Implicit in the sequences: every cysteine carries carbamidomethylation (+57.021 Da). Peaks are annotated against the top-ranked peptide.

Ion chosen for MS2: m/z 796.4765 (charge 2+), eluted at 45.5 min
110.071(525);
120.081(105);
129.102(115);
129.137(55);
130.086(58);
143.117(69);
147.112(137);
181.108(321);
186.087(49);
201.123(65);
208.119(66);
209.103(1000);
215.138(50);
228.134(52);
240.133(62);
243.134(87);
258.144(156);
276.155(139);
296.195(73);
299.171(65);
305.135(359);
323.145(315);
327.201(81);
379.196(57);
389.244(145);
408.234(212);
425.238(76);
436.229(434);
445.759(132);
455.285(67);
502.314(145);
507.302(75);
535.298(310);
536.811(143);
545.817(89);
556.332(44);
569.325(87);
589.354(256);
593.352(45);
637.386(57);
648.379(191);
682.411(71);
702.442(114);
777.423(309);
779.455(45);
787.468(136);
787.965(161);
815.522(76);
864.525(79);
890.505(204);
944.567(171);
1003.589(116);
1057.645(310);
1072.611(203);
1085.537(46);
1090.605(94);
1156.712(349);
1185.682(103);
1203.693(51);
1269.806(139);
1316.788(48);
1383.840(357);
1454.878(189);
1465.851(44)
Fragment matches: y1 147.112 | y2 276.155 | y3 389.244 | y5 589.354 | y6 702.442 | y7 815.522 | y8 944.567 | y9 1057.645 | y10 1156.712 | y11 1269.806 | y12 1383.840 | y13 1454.878 | b2 209.103 | b3 323.145 | b4 436.229 | b5 535.298 | b6 648.379 | b7 777.423 | b8 890.505 | b8++ 445.759 | b9 1003.589 | b10++ 545.817 | b11 1203.693 | b12 1316.788 | y1-H2O 129.102 | y1-NH3 130.086 | y2-H2O 258.144 | b3-H2O 305.135 | b10-H2O 1072.611 | b10-H2O++ 536.811 | b11-H2O 1185.682 | b11-H2O++ 593.352 | a2 181.108 | a4 408.234 | a5 507.302 | p-H2O++ 787.468 | p-NH3++ 787.965 | internal-AN 186.087 | internal-IS 201.123 | internal-IE-CO 215.138 | internal-NI 228.134 | internal-IE 243.134 | internal-ANI 299.171 | internal-NIV 327.201 | internal-IVIE 455.285 | imm(H) 110.071
Best hit: HANIVIEIISLLEK
P(correct): 0.99
Modifications: none
Formula: C73H126N18O21
Mass error: +2.5 ppm
Backbone bonds with an ion: 13 of 13
Protein match: Fructose-1,6-bisphosphatase class 1 (fbp, O25936)
Observed mass: 1590.938 Da

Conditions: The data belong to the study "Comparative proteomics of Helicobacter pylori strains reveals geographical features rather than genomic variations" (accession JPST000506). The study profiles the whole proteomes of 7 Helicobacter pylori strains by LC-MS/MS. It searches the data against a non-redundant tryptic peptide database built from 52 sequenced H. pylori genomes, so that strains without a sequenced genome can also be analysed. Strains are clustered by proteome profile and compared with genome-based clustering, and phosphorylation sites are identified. The sample: organism: Helicobacter pylori. Proteolysis: trypsin.